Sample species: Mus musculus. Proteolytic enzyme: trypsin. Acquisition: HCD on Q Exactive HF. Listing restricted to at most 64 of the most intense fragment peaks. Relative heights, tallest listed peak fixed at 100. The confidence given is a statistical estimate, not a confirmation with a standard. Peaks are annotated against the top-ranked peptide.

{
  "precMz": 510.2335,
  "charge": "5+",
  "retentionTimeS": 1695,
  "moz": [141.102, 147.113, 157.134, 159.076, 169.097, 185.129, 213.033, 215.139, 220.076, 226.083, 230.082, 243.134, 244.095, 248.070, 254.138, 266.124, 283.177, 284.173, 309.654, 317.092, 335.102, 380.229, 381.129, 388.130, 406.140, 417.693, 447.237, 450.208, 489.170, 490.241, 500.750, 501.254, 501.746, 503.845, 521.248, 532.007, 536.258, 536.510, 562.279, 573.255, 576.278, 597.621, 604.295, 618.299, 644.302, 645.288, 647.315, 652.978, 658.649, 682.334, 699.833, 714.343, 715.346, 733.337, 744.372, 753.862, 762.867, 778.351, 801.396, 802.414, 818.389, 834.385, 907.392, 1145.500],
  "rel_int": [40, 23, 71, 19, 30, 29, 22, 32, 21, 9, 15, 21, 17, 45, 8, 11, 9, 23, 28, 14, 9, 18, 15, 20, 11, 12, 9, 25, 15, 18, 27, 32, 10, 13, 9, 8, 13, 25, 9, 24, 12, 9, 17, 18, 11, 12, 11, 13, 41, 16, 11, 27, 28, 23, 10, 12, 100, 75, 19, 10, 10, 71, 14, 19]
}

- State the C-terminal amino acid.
  Lysine, i.e. K.

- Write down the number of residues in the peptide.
  Length: 24 residues.

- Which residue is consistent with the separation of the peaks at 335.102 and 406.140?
  Gap 71.038: alanine (A), residue mass 71.037.

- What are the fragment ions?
  y1 +K 147.113
y2 +H 284.173
y4 +YE 576.278
y5 +A 647.315
y6 +P 744.372
y7 +G 801.396
y10 +PC[+57.0215]S 1145.500
y10^2 573.255
y13^2 +PGK 714.343
y14^2 +P 762.867
y18^3 658.649
y19^3 +A 682.334
b2 +SC[+57.0215] 248.070
b3 +S 335.102
b4 +A 406.140
y14-H2O^2 753.862
y15-NH3^2 818.389
b3-H2O 317.092
b4-H2O 388.130
a2 220.076
internal PGK 283.177
internal PPGK 380.229
internal PSHQ 450.208
internal PAPSH 490.241
internal PAPSHQ 618.299

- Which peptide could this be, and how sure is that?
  {"SC[+57.0215]SAPAPSHQPPGKPC[+57.0215]SGPAYEHK": "99%"}

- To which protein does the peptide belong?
  Properdin (Cfp, P11680), residues 219 to 242.

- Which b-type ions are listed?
  b2, b3 and b4.

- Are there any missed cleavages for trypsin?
  No missed cleavages.